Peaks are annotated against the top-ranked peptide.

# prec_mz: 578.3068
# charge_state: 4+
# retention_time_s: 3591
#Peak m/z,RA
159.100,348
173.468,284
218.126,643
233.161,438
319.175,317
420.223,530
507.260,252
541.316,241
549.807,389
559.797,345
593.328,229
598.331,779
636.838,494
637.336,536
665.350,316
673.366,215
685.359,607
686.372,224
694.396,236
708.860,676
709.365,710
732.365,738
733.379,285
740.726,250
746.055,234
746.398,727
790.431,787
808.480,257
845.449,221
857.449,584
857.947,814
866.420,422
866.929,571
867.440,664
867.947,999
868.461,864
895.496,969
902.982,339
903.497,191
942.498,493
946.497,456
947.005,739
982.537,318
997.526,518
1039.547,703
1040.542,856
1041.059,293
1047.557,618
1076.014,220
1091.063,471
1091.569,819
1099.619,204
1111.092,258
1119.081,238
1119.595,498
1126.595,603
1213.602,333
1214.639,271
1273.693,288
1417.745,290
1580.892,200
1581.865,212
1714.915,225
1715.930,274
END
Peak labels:
z2	218.126
c2	233.161
z3	319.175
z4	420.223
z5	507.260
c5	541.316
z10^2	549.807
z11^2	593.328
c6	598.331
z12^2	636.838
z12^2 isotope	637.336
z13^2	665.350
c14^2	685.359
z14^2	708.860
z14^2 isotope	709.365
z7	732.365
z7+1	733.379
c16^2	790.431
c8	808.480
z17^2	857.449
z17^2 isotope	857.947
c9	895.496
c18^2	902.982
z9	942.498
c19^2	946.497
c19^2 isotope	947.005
c10	982.537
c11	1039.547
c11 isotope	1040.542
c21^2	1047.557
c22^2	1091.063
c22^2 isotope	1091.569
z10+1	1099.619
c12	1126.595
c13	1213.602
Sequence: KSNPPGIPSSGSSRLPQPSTTSK - confident
Modified residues: none; Elemental formula: C97H164N30O35; Theoretical neutral mass: 2309.1975 Da; Matched intensity: 64%; Bonds covered: 16 of 22; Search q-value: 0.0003; Source protein: Zinc finger C2HC domain-containing protein 1A (Zc2hc1a, Q8BJH1); Protein's organism: Mus musculus; Precursor neutral mass: 2309.198 Da

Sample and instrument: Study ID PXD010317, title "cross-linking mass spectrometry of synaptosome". Material from Mus musculus was analysed. Recorded for this sample: run type: fraction series; strain: C57BL/6; material: hippocampus; extract: synaptosome fraction; treatment: DSSO cross-linking; fraction: SCX fraction 17. The protease used was trypsin. Recorded with ETD fragmentation (instrument: LTQ Orbitrap Elite).